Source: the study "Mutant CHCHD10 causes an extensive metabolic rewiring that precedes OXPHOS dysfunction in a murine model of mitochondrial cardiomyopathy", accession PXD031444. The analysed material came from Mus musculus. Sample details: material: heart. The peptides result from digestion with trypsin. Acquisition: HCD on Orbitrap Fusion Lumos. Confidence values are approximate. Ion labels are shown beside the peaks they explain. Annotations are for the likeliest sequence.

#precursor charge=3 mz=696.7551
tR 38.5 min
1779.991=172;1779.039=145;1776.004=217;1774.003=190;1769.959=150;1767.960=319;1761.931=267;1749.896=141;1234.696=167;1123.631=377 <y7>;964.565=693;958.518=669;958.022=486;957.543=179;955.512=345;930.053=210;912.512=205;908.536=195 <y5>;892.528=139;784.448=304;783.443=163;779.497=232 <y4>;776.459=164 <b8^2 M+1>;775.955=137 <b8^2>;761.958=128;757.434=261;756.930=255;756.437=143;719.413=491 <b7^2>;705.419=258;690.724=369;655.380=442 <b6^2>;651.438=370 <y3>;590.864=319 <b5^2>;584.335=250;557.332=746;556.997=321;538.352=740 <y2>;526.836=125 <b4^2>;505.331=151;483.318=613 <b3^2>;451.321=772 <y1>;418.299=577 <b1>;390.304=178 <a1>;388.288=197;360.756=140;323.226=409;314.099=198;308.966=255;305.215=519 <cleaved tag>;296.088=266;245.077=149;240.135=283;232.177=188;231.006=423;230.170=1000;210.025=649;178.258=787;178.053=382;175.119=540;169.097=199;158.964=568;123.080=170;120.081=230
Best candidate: (tmtpro)-LK(tmtpro)DSQEQLSK(tmtpro)
Certainty: very high, 99%
Close rivals: none in contention
Modified residues: a TMTpro tag on the N-terminus, a TMTpro tag on K2 and a TMTpro tag on K10
Chemical formula: C73[13C]21H161N17[15N]6O28
Calculated monoisotopic mass: 2087.2408 Da
Error: +1.3 ppm
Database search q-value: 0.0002
Species: Mus musculus